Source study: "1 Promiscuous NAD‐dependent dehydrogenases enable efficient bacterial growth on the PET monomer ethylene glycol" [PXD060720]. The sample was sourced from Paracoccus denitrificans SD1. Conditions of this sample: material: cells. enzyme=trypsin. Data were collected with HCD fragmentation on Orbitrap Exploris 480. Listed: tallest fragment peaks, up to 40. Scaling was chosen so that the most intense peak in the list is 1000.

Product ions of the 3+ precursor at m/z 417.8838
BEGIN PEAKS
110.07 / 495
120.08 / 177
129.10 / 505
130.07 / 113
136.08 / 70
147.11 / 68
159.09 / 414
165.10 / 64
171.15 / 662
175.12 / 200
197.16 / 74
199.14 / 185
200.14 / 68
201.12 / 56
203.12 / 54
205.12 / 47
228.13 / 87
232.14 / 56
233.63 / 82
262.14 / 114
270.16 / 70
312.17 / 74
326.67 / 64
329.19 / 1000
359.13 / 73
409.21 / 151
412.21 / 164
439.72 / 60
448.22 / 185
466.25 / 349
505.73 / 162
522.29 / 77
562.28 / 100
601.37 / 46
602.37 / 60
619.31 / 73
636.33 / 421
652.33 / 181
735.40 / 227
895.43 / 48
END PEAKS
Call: KLDGWWHPGR
P(correct): 99%
Monoisotopic mass: 1250.6309 Da; Bond coverage: 8 of 9; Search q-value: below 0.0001; Protein match: Phenylalanine--tRNA ligase beta subunit (pheT, A1B4B0); Position in protein: 637-646; Taxon: Paracoccus denitrificans; Order not shown by the fragments: G4-W5
Marked peaks: imm. H 110.07; imm. W 159.09; y_3²⁺ 165.10; y_1 175.12; y_2 232.14; y_4²⁺ 233.63; y_3-NH3 312.17; y_5²⁺ 326.67; y_3 329.19; int. DGW 359.13; precursor-NH3³⁺ 412.21; y_7²⁺ 448.22; y_4 466.25; y_8²⁺ 505.73; y_9²⁺ 562.28; y_5 652.33; y_7 895.43